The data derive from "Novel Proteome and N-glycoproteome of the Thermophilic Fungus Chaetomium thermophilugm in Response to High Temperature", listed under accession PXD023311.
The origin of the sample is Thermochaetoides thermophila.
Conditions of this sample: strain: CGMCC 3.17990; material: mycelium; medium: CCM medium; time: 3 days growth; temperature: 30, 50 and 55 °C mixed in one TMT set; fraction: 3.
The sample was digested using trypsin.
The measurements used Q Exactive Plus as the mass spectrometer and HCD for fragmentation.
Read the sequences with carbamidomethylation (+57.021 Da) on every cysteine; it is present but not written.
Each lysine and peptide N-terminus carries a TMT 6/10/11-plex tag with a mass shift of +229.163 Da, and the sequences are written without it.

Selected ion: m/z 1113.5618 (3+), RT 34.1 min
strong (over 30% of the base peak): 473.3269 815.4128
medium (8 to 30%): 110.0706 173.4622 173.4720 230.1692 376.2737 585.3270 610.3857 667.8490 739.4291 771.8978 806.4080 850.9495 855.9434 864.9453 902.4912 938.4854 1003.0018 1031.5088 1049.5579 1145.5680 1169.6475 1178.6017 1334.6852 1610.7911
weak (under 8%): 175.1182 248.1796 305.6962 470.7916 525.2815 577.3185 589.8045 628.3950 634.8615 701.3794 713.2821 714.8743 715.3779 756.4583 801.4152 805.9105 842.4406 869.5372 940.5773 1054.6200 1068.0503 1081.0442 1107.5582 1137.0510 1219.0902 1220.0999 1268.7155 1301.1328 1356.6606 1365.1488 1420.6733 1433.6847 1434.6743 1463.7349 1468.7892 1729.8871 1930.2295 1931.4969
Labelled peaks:
y1 +K	376.2737
y2 +P	473.3269
y3 +H	610.3857
y3^2	305.6962
y4 +E	739.4291
y5 +Y	902.4912
y6 +F	1049.5579
y6^2	525.2815
y7 +E	1178.6017
y7^2	589.8045
y9 +GV	1334.6852
y9^2	667.8490
y10 +E	1463.7349
y11 +F	1610.7911
y11^2	805.9105
y22^2	1420.6733
b3 +RLE	628.3950
b4 +Q	756.4583
b5 +I	869.5372
b6 +A	940.5773
b6^2	470.7916
b7 +N	1054.6200
b8 +D	1169.6475
b8^2	585.3270
b9 +V	1268.7155
b9^2	634.8615
b10^2 +C	714.8743
b11^2 +N	771.8978
b12^2 +S	815.4128
b13^2 +V	864.9453
b14^2 +F	938.4854
b15^2 +E	1003.0018
b16^2 +G	1031.5088
b17^2 +V	1081.0442
b18^2 +E	1145.5680
b19^2 +F	1219.0902
b21^2 +YE	1365.1488
b22^2 +H	1433.6847
b12-18^2	806.4080
b13-18^2	855.9434
b18-17^2	1137.0510
p-18^3	1107.5582
imm(H)	110.0706
tag ion	230.1692
b10^2 13C	715.3779
Possible sequences: {"RLEQIANDVCNSVFEGVEFYEHPK": 0.99}
Modified residues: only the fixed ones
Chemical formula: C143[13C]8H230N36[15N]2O45S
Calculated mass: 3337.6807 Da
Precursor error: -5.1 ppm
Cleavages seen: 22 of 23
Taxon: Chaetomium thermophilum
Residues the ladder does not order: R1-L2